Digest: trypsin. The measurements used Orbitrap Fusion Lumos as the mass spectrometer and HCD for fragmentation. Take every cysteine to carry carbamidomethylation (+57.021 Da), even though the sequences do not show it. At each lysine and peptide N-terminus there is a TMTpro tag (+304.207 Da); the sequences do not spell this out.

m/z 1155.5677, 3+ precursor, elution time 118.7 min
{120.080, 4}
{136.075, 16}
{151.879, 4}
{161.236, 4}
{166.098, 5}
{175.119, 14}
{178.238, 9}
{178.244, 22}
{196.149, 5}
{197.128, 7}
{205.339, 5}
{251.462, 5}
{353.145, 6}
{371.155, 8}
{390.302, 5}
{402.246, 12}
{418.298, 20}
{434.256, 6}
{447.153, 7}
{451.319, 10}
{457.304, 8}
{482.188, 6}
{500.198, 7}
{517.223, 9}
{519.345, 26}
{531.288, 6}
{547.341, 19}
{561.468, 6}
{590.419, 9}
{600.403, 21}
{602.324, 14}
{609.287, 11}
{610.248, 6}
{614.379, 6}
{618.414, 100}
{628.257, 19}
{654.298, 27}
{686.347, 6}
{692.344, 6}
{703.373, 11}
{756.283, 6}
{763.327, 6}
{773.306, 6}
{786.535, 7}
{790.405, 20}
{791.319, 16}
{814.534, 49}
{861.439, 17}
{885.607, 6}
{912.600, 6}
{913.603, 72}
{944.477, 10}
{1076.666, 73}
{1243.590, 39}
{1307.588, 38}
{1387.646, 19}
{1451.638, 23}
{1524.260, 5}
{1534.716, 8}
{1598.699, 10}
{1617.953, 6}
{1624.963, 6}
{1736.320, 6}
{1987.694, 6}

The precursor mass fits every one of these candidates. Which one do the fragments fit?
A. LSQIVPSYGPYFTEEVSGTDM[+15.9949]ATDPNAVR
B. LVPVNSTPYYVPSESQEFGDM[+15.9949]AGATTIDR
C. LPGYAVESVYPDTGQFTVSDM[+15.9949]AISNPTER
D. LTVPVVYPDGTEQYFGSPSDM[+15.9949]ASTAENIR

Chosen: D (LTVPVVYPDGTEQYFGSPSDM[+15.9949]ASTAENIR).

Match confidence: 99%
Fragment assignments:
175.119 y1
402.246 y3
531.288 y4
602.324 y5
703.373 y6
790.405 y7
861.439 y8
1307.588 y12
654.298 y12(2+)
1451.638 y14
1598.699 y15
418.298 b1
519.345 b2
618.414 b3
814.534 b5
913.603 b6
1076.666 b7
686.347 y6-NH3
944.477 y9-CH4SO
1243.590 y12-CH4SO
1387.646 y14-CH4SO
1534.716 y15-CH4SO
600.403 b3-H2O
390.302 a1
590.419 a3
786.535 a5
885.607 a6
197.128 VP internal
371.155 PDGT internal
447.153 PSDM[+15.9949] internal
500.198 PDGTE internal
628.257 PDGTEQ internal
120.080 immonium F
136.075 immonium Y